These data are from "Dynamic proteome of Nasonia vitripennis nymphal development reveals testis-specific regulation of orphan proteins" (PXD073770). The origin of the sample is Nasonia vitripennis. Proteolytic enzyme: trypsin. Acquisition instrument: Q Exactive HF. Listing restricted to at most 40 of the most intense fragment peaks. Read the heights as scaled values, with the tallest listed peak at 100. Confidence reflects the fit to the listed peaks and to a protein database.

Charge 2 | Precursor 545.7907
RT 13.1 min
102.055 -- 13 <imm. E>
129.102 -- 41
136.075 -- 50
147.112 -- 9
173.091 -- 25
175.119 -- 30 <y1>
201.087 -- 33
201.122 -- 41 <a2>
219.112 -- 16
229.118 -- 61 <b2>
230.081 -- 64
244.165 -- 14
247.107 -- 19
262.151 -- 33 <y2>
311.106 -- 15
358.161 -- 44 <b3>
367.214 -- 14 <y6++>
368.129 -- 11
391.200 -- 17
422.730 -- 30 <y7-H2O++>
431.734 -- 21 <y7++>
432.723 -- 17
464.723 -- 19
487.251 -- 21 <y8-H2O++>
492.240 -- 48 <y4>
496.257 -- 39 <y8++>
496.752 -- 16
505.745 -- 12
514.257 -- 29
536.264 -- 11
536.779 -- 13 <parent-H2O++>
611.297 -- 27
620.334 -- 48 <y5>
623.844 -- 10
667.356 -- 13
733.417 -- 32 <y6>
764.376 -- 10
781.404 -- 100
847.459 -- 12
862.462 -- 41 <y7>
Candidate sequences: {"VEELKTESR": 0.99}
Elemental formula: C45H79N13O18
Monoisotopic mass: 1089.5666 Da
Bonds covered: 7 of 8
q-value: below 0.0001